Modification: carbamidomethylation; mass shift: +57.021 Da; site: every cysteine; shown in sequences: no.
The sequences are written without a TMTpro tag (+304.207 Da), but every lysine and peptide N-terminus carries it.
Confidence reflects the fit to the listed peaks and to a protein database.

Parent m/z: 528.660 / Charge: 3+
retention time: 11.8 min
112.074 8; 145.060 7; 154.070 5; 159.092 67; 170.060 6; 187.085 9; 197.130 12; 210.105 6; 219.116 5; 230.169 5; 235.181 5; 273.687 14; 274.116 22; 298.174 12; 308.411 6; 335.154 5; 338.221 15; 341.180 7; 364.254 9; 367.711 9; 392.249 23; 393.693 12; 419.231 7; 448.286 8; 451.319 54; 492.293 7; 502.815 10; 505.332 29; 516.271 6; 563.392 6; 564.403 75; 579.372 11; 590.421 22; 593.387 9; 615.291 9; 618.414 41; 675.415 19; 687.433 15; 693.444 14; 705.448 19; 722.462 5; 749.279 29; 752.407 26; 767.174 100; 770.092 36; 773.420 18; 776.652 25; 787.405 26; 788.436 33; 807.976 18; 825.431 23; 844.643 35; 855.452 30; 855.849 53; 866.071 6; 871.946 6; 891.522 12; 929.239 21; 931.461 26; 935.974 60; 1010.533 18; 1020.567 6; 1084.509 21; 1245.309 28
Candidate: SILSWELK, 0.99
Mods: only the fixed ones
Molecular formula: C62[13C]14H124N12[15N]4O19
Calculated mass: 1582.9580 Da
Share of listed intensity explained: 31%
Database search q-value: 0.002
Source protein: Interferon alpha/beta receptor 2 (IFNAR2, P48551)
Location: 50-57
Protein's organism: Homo sapiens
Observed mass: 1582.958 Da
Residues whose order the peaks leave open: none
Fragment annotation: 451.319 [y1] | 564.403 [y2] | 693.444 [y3] | 392.249 [b1] | 505.332 [b2] | 618.414 [b3] | 705.448 [b4] | 891.522 [b5] | 1020.567 [b6] | 338.221 [y3-H2O^2] | 687.433 [b4-H2O] | 364.254 [a1] | 590.421 [a3] | 159.092 [immonium W]

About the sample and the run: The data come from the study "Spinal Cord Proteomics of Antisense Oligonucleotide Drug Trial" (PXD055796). The origin of the sample is Homo sapiens. Experimental condition: run type: fraction series; material: spinal cord tissue; extract: high-pH reversed-phase peptide fraction; fraction: 25. Enzymatic digestion was performed using trypsin. Instrument: Orbitrap Astral; fragmentation: HCD.